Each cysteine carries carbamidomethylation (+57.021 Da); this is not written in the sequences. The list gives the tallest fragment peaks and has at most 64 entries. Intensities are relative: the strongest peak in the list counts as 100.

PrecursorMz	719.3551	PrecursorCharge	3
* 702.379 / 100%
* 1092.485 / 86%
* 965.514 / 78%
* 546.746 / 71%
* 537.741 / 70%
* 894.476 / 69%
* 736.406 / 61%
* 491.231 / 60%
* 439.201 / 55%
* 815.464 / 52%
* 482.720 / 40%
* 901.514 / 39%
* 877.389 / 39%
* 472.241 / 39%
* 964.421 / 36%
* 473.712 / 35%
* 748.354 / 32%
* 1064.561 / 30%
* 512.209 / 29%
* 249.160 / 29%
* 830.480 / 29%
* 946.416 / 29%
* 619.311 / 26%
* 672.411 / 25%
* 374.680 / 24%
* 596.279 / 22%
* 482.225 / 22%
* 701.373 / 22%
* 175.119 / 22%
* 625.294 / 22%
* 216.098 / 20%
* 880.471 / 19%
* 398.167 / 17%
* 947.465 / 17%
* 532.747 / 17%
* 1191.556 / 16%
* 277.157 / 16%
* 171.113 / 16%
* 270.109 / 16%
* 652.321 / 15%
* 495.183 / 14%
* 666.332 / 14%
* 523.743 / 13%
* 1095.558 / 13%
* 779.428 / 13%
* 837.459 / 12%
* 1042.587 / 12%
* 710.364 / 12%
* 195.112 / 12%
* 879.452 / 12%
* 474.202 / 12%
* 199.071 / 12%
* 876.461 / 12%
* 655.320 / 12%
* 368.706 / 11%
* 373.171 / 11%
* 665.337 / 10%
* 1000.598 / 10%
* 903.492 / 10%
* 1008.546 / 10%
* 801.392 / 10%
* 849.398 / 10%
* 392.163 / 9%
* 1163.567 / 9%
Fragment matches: none
Best match: no reliable match
Measured neutral mass: 2155.043 Da

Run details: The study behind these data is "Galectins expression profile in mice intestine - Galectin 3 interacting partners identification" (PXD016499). In terms of species, the sample is from Mus musculus. Sample details: strain: C57BL/6; material: jejunum enterocytes. The digestion used trypsin. Ions fragmented via HCD.